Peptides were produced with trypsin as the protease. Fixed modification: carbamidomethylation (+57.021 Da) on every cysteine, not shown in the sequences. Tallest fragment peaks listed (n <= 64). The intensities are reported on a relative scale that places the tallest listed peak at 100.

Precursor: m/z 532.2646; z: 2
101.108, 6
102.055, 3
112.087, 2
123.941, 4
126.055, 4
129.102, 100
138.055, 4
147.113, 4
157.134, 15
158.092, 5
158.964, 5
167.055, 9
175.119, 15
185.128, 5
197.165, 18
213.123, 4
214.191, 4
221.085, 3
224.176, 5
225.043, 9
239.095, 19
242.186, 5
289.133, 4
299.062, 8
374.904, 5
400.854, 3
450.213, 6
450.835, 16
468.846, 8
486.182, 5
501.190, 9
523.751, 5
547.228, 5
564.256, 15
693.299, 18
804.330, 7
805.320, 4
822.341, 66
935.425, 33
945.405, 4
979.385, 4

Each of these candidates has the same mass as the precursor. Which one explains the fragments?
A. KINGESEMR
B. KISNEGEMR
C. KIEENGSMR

Which one? C, KIEENGSMR.

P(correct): 99%
Fragment annotation: 101.108: a1, 102.055: imm E, 112.087: imm R-NH3, 158.092: y1-NH3, 175.119: y1, 214.191: a2, 224.176: b2-H2O, 242.186: b2, 289.133: y2-NH3, 450.213: y4, 523.751: precursor-NH3^2, 547.228: y5-NH3, 564.256: y5, 693.299: y6, 804.330: y7-H2O, 805.320: y7-NH3, 822.341: y7, 935.425: y8